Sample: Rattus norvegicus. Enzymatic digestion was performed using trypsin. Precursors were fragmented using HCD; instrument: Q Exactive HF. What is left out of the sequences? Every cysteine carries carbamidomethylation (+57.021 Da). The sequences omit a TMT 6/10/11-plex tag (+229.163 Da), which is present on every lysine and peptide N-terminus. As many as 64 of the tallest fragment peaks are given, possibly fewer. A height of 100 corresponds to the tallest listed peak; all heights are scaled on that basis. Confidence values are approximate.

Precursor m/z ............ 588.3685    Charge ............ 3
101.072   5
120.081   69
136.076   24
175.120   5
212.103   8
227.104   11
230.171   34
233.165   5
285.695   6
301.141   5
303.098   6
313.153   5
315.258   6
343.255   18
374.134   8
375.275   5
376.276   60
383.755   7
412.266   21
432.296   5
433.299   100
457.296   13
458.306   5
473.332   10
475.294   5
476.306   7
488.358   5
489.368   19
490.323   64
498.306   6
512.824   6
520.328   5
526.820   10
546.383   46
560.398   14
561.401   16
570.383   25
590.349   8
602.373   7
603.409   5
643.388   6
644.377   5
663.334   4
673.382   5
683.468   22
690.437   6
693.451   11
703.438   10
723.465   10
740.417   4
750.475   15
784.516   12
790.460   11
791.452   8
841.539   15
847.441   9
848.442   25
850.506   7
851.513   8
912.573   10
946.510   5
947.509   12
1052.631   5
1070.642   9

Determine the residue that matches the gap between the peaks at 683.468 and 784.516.
The difference is 101.048, which corresponds to threonine (T), residue mass 101.048.

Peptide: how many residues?
Its length is 13 residues.

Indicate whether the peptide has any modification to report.
Modifications to report: none.

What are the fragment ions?
m/z 376.276: y1 +K
m/z 433.299: y2 +G
m/z 546.383: y3 +L
m/z 693.451: y4 +F
m/z 750.475: y5 +G
m/z 457.296: b2 +NI
m/z 570.383: b3 +L
m/z 683.468: b4 +L
m/z 784.516: b5 +T
m/z 841.539: b6 +G
m/z 912.573: b7 +A
m/z 1070.642: b9 +TG
m/z 1052.631: b9-H2O
m/z 120.081: immonium F
m/z 230.171: tag ion

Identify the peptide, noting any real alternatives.
NILLTGATGFLGK 98%